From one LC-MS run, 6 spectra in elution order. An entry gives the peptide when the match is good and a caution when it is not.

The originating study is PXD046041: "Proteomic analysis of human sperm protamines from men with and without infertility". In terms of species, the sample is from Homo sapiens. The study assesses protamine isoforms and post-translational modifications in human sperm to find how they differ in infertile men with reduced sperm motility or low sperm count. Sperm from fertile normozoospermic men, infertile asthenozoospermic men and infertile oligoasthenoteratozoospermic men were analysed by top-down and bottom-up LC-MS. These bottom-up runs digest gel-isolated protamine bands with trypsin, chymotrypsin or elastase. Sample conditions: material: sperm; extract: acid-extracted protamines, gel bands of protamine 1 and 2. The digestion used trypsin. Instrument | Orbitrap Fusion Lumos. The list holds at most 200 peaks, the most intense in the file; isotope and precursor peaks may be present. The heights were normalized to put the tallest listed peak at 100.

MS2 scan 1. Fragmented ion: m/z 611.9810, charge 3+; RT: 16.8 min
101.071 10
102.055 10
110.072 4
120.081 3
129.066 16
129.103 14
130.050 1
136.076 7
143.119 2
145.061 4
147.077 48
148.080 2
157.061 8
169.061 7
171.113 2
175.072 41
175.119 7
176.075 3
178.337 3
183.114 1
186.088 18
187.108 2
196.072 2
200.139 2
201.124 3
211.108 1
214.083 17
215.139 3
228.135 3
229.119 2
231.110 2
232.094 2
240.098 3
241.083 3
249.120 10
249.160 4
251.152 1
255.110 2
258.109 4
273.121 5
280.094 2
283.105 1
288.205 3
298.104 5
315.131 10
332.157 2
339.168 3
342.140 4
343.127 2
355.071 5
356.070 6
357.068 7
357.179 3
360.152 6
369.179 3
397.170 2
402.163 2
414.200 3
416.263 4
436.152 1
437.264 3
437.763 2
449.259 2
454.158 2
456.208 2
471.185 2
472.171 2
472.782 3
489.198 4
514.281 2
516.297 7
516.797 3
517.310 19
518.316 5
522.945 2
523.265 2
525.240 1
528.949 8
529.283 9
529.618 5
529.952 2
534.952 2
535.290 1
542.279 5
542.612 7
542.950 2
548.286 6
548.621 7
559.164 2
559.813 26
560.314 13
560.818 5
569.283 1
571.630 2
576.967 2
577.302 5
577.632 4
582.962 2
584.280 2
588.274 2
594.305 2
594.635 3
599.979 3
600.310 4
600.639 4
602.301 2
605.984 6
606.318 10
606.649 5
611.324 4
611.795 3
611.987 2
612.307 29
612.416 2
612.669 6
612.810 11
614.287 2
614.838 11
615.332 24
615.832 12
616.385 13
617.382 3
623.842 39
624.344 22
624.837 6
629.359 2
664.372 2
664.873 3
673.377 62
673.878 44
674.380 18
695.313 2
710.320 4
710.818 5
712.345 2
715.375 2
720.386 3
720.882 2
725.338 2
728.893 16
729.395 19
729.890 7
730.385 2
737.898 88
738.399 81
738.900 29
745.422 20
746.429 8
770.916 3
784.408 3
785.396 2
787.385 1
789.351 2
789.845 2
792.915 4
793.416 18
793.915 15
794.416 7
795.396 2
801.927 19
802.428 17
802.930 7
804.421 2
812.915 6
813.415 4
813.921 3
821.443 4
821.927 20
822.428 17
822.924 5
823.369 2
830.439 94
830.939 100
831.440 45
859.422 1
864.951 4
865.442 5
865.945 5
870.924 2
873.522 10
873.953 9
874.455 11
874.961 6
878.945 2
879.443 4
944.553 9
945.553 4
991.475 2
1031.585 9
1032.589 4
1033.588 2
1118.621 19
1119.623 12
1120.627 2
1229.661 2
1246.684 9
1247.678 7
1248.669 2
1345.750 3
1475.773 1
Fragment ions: 175.119 [y1], 288.205 [y2], 416.263 [y3], 517.310 [y4], 616.385 [y5], 745.422 [y6], 873.522 [y7], 437.264 [y7 2+], 944.553 [y8], 472.782 [y8 2+], 1031.585 [y9], 516.297 [y9 2+], 1118.621 [y10], 559.813 [y10 2+], 1246.684 [y11], 623.842 [y11 2+], 1345.750 [y12], 673.377 [y12 2+], 737.898 [y13 2+], 801.927 [y14 2+], 534.952 [y14 3+], 830.439 [y15 2+], 873.953 [y16 2+], 175.072 [b2], 232.094 [b3], 360.152 [b4], 489.198 [b5], 1229.661 [y11-NH3], 614.838 [y11-H2O 2+], 615.332 [y11-NH3 2+], 664.372 [y12-H2O 2+], 664.873 [y12-NH3 2+], 728.893 [y13-H2O 2+], 729.395 [y13-NH3 2+], 792.915 [y14-H2O 2+], 793.416 [y14-NH3 2+], 821.443 [y15-H2O 2+], 821.927 [y15-NH3 2+], 864.951 [y16-H2O 2+], 865.442 [y16-NH3 2+], 157.061 [b2-H2O], 214.083 [b3-H2O], 342.140 [b4-H2O], 343.127 [b4-NH3], 471.185 [b5-H2O], 472.171 [b5-NH3], 147.077 [a2], 332.157 [a4], 605.984 [parent-H2O 3+], 611.987 [parent 3+], 145.061 [internal SG], 183.114 [internal VT-H2O], 186.088 [internal GQ], 200.139 [internal AK], 201.124 [internal VT], 211.108 [internal EV-H2O], 228.135 [internal VQ], 229.119 [internal EV], 240.098 [internal QE-H2O], 255.110 [internal SGQ-H2O], 258.109 [internal QE], 273.121 [internal SGQ], 315.131 [internal GQE], 339.168 [internal QEV-H2O], 357.179 [internal QEV], 402.163 [internal SGQE], 414.200 [internal GQEV], 101.071 [Imm-Q], 102.055 [Imm-E], 148.080 [a2 isotope], 176.075 [b2 isotope], 437.763 [y7 2+ isotope], 516.797 [y9 2+ isotope], 518.316 [y4 isotope], 535.290 [y14 3+ isotope], 560.314 [y10 2+ isotope], 560.818 [y10 2+ 2nd isotope], 606.318 [parent-H2O 3+ isotope], 606.649 [parent-H2O 3+ 2nd isotope], 615.832 [y11-NH3 2+ isotope], 617.382 [y5 isotope], 624.344 [y11 2+ isotope], 673.878 [y12 2+ isotope], 674.380 [y12 2+ 2nd isotope], 738.399 [y13 2+ isotope], 738.900 [y13 2+ 2nd isotope], 746.429 [y6 isotope], 793.915 [y14-NH3 2+ isotope], 794.416 [y14-NH3 2+ 2nd isotope], 802.428 [y14 2+ isotope], 802.930 [y14 2+ 2nd isotope], 822.428 [y15-NH3 2+ isotope], 822.924 [y15-NH3 2+ 2nd isotope], 830.939 [y15 2+ isotope], 831.440 [y15 2+ 2nd isotope], 865.945 [y16-NH3 2+ isotope], 874.455 [y16 2+ isotope], 874.961 [y16 2+ 2nd isotope], 945.553 [y8 isotope], 1032.589 [y9 isotope], 1033.588 [y9 2nd isotope], 1119.623 [y10 isotope], 1120.627 [y10 2nd isotope], 1247.678 [y11 isotope]
Sequence: SSGQEVQSSAKEVTQLR - 99%
Error: -0.9 ppm
Precursor neutral mass: 1832.921 Da
Termini: one end was not made by the enzyme

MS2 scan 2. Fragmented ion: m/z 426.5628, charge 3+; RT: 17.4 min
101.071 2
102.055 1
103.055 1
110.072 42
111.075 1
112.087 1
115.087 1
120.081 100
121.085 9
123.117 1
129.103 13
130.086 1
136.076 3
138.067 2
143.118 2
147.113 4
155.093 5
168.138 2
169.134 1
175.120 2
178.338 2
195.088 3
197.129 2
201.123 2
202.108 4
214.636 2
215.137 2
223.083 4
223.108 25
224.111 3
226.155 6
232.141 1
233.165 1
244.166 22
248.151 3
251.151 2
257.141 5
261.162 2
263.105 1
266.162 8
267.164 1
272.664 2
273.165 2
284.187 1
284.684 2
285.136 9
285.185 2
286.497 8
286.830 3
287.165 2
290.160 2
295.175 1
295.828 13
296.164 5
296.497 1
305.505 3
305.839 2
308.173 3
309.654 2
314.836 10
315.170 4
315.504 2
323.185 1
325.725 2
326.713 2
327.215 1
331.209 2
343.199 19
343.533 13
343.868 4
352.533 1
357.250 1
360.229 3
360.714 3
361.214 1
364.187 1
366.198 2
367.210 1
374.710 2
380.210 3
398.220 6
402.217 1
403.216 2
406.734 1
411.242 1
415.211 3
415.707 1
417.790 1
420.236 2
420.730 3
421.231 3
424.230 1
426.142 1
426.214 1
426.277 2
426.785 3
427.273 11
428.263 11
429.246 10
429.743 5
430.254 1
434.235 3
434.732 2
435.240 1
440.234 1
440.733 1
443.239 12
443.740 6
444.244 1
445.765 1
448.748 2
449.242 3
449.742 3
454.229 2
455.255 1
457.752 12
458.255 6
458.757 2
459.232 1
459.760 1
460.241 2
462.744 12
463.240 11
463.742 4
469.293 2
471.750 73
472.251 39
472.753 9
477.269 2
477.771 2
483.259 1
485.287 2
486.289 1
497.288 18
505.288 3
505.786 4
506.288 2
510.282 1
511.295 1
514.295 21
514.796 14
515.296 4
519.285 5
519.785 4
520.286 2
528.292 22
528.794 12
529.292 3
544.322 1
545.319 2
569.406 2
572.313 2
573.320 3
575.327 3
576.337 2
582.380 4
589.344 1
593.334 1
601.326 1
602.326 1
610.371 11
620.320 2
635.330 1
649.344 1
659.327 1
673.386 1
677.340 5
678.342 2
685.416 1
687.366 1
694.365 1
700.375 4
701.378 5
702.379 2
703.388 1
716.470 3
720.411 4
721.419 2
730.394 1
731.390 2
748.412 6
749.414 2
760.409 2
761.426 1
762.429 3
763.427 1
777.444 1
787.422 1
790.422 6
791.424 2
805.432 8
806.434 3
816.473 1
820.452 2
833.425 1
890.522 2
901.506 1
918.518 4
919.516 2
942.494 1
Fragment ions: 223.108 [y2], 266.162 [b2], 367.210 [b3], 424.230 [b4], 635.330 [b6], 748.412 [b7], 374.710 [b7 2+], 443.239 [b8 2+], 942.494 [b9], 471.750 [b9 2+], 528.292 [b10 2+], 248.151 [b2-H2O], 309.654 [b6-NH3 2+], 731.390 [b7-NH3], 366.198 [b7-NH3 2+], 434.235 [b8-H2O 2+], 462.744 [b9-H2O 2+], 463.240 [b9-NH3 2+], 519.285 [b10-H2O 2+], 195.088 [internal HG], 233.165 [internal LF-CO], 251.151 [internal LH], 261.162 [internal LF], 308.173 [internal LHG], 110.072 [Imm-H], 120.081 [Imm-F], 111.075 [Imm-H isotope], 121.085 [Imm-F isotope], 224.111 [y2 isotope], 267.164 [b2 isotope], 443.740 [b8 2+ isotope], 444.244 [b8 2+ 2nd isotope], 463.742 [b9-NH3 2+ isotope], 472.251 [b9 2+ isotope], 472.753 [b9 2+ 2nd isotope], 519.785 [b10-H2O 2+ isotope], 520.286 [b10-H2O 2+ 2nd isotope], 528.794 [b10 2+ isotope], 529.292 [b10 2+ 2nd isotope], 749.414 [b7 isotope]
Sequence: HKTGPNLHGLFG - 40%
Precursor neutral mass: 1276.667 Da

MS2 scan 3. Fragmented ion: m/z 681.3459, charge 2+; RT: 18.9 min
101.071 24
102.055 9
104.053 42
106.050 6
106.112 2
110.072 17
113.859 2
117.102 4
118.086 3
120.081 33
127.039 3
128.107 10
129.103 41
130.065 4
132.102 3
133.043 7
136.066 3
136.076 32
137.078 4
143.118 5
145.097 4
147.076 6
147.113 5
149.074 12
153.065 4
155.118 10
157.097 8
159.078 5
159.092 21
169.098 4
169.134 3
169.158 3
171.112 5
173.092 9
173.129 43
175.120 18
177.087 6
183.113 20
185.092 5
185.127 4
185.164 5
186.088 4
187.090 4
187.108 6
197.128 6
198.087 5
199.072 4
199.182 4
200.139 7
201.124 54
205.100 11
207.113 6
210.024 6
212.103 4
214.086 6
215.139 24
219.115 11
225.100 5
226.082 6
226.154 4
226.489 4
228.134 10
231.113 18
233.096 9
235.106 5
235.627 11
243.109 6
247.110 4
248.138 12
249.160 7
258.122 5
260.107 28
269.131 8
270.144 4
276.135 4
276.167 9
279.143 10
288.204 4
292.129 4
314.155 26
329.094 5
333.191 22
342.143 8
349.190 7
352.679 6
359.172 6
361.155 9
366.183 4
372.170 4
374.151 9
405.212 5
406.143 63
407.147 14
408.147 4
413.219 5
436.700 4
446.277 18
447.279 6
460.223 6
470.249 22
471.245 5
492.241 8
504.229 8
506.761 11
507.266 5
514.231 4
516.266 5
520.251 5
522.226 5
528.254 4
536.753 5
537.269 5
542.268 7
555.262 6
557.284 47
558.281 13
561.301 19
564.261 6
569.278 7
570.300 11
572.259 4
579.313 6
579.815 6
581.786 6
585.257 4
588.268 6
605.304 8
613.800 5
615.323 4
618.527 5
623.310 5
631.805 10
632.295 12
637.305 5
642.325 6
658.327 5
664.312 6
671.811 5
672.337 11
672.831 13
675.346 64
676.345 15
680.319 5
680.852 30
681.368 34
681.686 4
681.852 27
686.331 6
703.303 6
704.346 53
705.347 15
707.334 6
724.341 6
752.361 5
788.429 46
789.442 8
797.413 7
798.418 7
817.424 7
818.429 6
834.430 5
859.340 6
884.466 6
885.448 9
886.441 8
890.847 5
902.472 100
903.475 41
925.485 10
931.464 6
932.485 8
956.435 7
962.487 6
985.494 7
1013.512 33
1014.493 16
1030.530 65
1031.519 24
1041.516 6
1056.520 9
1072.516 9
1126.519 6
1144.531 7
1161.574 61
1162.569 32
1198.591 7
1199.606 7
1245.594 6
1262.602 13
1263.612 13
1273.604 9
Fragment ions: 106.050 [y1], 177.087 [y2], 446.277 [y4], 561.301 [y5], 675.346 [y6], 788.429 [y7], 902.472 [y8], 1030.530 [y9], 1161.574 [y10], 1262.602 [y11], 631.805 [y11 2+], 201.124 [b2], 460.223 [b4], 1072.516 [b9], 159.078 [y2-H2O], 658.327 [y6-NH3], 884.466 [y8-H2O], 885.448 [y8-NH3], 1013.512 [y9-NH3], 506.761 [y9-H2O 2+], 1144.531 [y10-NH3], 1245.594 [y11-NH3], 623.310 [y11-NH3 2+], 183.113 [b2-H2O], 314.155 [b3-H2O], 528.254 [b9-NH3 2+], 173.129 [a2], 672.337 [parent-H2O 2+], 672.831 [parent-NH3 2+], 200.139 [internal NL-CO], 205.100 [internal TM-CO], 228.134 [internal NL], 233.096 [internal TM], 243.109 [internal QN], 260.107 [internal MQ], 361.155 [internal TMQ], 374.151 [internal MQN], 101.071 [Imm-Q], 104.053 [Imm-M], 447.279 [y4 isotope], 507.266 [y9-H2O 2+ isotope], 676.345 [y6 isotope], 903.475 [y8 isotope], 1162.569 [y10 isotope], 1263.612 [y11 isotope]
Sequence: VTMQNLNDRLAS - 99%
Error: +0.3 ppm
Precursor neutral mass: 1360.677 Da
Termini: one end was not made by the enzyme

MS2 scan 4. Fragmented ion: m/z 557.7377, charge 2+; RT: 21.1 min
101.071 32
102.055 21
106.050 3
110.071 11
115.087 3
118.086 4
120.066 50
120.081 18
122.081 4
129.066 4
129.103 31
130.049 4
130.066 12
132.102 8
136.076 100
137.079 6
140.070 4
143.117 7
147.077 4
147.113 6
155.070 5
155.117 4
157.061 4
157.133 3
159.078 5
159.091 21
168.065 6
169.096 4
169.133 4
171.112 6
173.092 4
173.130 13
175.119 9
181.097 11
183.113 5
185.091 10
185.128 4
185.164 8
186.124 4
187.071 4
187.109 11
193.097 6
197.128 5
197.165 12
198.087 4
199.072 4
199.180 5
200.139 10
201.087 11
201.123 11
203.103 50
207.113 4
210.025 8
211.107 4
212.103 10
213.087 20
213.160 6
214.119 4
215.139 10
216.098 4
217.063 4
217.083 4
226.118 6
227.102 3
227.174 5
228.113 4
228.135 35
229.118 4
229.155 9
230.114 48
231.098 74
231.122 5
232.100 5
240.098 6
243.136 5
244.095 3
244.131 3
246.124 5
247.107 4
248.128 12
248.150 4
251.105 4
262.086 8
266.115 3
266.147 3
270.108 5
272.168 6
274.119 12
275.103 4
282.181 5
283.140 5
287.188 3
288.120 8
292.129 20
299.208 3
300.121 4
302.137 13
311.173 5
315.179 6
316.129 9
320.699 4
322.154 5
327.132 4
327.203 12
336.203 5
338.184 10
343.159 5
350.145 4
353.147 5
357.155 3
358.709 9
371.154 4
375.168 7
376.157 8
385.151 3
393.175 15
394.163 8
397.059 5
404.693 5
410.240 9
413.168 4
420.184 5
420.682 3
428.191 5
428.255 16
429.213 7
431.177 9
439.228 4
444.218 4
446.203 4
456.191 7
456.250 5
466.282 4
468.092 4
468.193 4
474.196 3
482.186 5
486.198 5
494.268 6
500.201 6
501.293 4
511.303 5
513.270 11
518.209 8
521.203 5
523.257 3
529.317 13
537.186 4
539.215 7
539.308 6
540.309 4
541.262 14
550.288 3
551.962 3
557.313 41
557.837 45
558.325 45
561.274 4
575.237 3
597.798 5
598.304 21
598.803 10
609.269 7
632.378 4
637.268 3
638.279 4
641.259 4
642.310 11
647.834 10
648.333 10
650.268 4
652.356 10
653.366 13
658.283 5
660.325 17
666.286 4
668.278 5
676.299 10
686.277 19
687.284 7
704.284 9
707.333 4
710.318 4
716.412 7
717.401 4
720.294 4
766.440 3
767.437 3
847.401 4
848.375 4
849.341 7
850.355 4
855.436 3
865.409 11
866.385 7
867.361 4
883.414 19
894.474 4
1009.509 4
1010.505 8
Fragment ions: 120.066 [y1], 248.128 [y2], 231.098 [b2], 302.137 [b3], 431.177 [b4], 518.209 [b5], 704.284 [b6], 867.361 [b7], 102.055 [y1-H2O], 230.114 [y2-H2O], 393.175 [y3-H2O], 394.163 [y3-NH3], 666.286 [y5-H2O], 866.385 [y7-H2O], 213.087 [b2-H2O], 413.168 [b4-H2O], 500.201 [b5-H2O], 686.277 [b6-H2O], 849.341 [b7-H2O], 203.103 [a2], 270.108 [internal AES-H2O], 288.120 [internal AES], 474.196 [internal AESW], 101.071 [Imm-Q], 136.076 [Imm-Y], 159.091 [Imm-W], 137.079 [Imm-Y isotope], 232.100 [b2 isotope], 687.284 [b6-H2O isotope]
Sequence: TEAESWYQT - 99%
Error: -0.6 ppm
Precursor neutral mass: 1113.461 Da
Termini: one end was not made by the enzyme

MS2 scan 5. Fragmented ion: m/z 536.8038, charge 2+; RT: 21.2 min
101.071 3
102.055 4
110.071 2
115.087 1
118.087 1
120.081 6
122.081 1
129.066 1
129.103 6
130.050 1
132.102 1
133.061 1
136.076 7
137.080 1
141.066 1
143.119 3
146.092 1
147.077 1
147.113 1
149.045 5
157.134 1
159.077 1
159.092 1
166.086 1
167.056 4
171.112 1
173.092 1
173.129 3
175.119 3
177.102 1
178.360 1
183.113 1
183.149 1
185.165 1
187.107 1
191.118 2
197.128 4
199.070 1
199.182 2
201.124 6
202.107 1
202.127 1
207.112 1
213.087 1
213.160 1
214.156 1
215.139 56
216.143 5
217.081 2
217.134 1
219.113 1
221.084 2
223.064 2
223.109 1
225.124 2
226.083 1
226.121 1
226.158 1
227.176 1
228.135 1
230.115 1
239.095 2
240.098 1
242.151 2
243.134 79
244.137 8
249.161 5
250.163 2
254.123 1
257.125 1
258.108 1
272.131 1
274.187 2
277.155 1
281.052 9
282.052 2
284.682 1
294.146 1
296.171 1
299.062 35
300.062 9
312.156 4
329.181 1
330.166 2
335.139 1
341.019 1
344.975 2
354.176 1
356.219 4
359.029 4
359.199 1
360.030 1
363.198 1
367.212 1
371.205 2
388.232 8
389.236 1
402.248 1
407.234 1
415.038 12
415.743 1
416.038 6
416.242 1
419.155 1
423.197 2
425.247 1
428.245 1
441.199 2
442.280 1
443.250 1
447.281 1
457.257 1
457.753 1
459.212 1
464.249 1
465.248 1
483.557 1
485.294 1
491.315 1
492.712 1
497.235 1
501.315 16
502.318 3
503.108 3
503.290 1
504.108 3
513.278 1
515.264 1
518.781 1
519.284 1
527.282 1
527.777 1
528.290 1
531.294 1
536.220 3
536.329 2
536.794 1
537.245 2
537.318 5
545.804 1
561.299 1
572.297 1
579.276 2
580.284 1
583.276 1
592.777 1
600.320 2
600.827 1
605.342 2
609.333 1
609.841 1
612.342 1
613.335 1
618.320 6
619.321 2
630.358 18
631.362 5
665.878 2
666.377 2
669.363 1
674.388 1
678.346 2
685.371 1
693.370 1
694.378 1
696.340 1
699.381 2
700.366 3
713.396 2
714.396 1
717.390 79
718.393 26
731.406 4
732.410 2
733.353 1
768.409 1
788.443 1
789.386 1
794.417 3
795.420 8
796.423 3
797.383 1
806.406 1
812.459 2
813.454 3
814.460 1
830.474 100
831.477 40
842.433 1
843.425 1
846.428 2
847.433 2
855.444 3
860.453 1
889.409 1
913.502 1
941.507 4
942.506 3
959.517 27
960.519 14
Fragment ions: 118.087 [y1], 274.187 [y2], 388.232 [y3], 501.315 [y4], 630.358 [y5], 717.390 [y6], 359.199 [y6 2+], 830.474 [y7], 415.743 [y7 2+], 959.517 [y8], 243.134 [b2], 356.219 [b3], 443.250 [b4], 572.297 [b5], 685.371 [b6], 371.205 [y3-NH3], 612.342 [y5-H2O], 613.335 [y5-NH3], 699.381 [y6-H2O], 700.366 [y6-NH3], 812.459 [y7-H2O], 813.454 [y7-NH3], 941.507 [y8-H2O], 225.124 [b2-H2O], 215.139 [a2], 528.290 [parent-NH3 2+], 173.129 [internal IS-CO], 183.113 [internal IS-H2O], 199.070 [internal SE-H2O], 201.124 [internal IS], 217.081 [internal SE], 228.135 [internal LN], 312.156 [internal EIS-H2O], 330.166 [internal EIS], 459.212 [internal EISE], 513.278 [internal ELNR], 102.055 [Imm-E], 202.127 [internal IS isotope], 216.143 [a2 isotope], 244.137 [b2 isotope], 389.236 [y3 isotope], 416.242 [y7 2+ isotope], 502.318 [y4 isotope], 631.362 [y5 isotope], 718.393 [y6 isotope], 814.460 [y7-NH3 isotope], 831.477 [y7 isotope], 942.506 [y8-H2O isotope], 960.519 [y8 isotope]
Sequence: IEISELNRV - 99%
Error: +0.6 ppm
Precursor neutral mass: 1071.593 Da
Termini: one end was not made by the enzyme

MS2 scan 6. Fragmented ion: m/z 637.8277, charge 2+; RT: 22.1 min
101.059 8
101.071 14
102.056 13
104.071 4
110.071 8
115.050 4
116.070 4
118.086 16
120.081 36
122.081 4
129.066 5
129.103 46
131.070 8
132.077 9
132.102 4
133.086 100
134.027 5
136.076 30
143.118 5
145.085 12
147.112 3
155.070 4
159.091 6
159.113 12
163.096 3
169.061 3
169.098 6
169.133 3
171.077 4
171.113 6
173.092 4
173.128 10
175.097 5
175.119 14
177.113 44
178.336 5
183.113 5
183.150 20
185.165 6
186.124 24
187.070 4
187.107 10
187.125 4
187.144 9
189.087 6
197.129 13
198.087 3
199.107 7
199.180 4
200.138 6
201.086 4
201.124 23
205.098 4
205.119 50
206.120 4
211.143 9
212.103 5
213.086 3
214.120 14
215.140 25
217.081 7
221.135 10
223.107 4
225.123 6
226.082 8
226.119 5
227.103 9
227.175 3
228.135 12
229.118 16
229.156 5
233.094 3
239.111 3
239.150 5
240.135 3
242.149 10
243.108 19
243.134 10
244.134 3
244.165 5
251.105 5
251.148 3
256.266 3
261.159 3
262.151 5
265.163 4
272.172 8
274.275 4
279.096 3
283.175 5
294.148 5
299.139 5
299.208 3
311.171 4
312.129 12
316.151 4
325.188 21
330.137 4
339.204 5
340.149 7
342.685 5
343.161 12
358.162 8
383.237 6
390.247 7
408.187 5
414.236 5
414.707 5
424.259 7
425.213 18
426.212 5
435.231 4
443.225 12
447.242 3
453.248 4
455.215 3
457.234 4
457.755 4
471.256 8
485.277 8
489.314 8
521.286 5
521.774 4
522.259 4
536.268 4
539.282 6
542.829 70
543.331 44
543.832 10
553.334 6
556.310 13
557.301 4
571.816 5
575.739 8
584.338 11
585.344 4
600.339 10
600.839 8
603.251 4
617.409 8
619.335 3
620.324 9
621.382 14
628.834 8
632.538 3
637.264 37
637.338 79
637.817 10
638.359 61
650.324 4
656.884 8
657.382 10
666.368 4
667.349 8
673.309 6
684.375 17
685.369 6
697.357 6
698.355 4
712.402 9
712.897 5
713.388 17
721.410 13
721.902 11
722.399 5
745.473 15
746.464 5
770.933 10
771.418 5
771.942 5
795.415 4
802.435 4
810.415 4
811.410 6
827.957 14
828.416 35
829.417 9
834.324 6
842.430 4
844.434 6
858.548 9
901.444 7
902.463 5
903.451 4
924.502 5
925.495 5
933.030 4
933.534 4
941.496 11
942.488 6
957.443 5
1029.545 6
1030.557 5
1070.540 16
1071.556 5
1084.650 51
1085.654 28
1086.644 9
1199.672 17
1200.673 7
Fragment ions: 118.086 [y1], 205.119 [y2], 447.242 [y4], 171.113 [b2], 299.208 [b3], 414.236 [b4], 485.277 [b5], 584.338 [b6], 713.388 [b7], 828.416 [b8], 414.707 [b8 2+], 941.496 [b9], 471.256 [b9 2+], 1070.540 [b10], 187.107 [y2-H2O], 316.151 [y3-H2O], 673.309 [y6-H2O], 810.415 [b8-H2O], 143.118 [a2], 628.834 [parent-H2O 2+], 102.056 [Imm-E], 206.120 [y2 isotope], 585.344 [b6 isotope], 829.417 [b8 isotope]
Sequence: LGKDAVEDLESV - 90%
Error: +0.5 ppm
Precursor neutral mass: 1273.641 Da
Termini: one end was not made by the enzyme